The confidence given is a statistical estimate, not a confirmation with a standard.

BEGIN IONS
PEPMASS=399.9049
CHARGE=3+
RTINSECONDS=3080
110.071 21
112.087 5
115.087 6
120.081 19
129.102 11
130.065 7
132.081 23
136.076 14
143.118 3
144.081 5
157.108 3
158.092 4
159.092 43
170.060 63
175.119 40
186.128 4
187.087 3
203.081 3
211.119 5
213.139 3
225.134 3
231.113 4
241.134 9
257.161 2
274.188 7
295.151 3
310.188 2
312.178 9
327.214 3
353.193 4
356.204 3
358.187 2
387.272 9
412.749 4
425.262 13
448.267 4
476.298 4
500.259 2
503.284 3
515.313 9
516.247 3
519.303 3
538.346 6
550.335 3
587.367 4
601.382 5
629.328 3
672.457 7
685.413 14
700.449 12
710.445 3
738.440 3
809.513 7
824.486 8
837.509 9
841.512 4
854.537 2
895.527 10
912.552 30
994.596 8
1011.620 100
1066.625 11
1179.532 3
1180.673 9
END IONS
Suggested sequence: WVARFILHR (99%)
Modified residues: none
Molecular formula: C58H88N18O10
Bonds covered: 8 of 8
Neutral mass: 1196.693 Da
Stretches of unproven order: none
Ions assigned:
175.12: y1
312.18: y2
425.26: y3
538.35: y4
685.41: y5
841.51: y6
912.55: y7
1011.62: y8
157.11: y1-H2O
158.09: y1-NH3
295.15: y2-NH3
824.49: y6-NH3
412.75: y6-NH3^2
895.53: y7-NH3
448.27: y7-NH3^2
994.60: y8-NH3
327.21: int VAR
110.07: immonium H
112.09: immonium R-NH3
120.08: immonium F
159.09: immonium W

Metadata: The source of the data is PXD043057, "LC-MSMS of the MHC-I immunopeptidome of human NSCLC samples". Sample: Homo sapiens. Note that the peptides were measured with no protease digestion. The measurements were made on orbitrap.